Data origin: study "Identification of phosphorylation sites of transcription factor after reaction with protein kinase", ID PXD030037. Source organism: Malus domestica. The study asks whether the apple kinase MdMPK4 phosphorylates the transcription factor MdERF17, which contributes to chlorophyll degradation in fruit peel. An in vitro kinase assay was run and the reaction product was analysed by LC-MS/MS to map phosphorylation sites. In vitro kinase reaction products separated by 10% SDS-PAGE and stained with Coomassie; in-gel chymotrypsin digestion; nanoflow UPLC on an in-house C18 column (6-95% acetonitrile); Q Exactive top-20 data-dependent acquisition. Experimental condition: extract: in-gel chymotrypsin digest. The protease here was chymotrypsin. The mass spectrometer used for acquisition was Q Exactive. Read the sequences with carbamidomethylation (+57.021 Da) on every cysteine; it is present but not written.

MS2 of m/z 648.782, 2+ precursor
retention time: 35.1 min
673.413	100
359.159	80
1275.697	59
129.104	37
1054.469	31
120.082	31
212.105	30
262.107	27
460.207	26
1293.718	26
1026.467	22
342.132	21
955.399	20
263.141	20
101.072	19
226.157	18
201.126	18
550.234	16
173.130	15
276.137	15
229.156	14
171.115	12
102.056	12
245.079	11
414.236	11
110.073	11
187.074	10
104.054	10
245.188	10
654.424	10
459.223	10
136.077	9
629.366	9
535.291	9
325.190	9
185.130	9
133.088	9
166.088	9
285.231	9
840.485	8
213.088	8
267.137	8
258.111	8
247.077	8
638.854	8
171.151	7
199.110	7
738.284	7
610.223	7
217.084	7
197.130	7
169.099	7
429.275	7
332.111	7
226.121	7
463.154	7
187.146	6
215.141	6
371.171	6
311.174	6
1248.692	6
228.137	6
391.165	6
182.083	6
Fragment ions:
262.11  y_2 +NE
359.16  y_3 +P
460.21  y_4 +T
247.08  b_2 +MD
463.15  b_4 +TD
610.22  b_5 +F
738.28  b_6 +Q
245.08  y_2-NH3
342.13  y_3-NH3
332.11  internal DTD
391.17  internal DFQ
101.07  Q immonium
102.06  E immonium
104.05  M immonium
120.08  F immonium
Candidates, best first:
1. MDTDFQVTPNE, probability 0.99
Modified residues: none | Molecular formula: C54H81N13O22S | Monoisotopic mass: 1295.5340 Da | Matched intensity: 28% | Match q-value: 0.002 | Observed mass: 1295.549 Da | Specificity: one end was not made by the enzyme | Order not shown by the fragments: M1-D2, T3-D4, N10-E11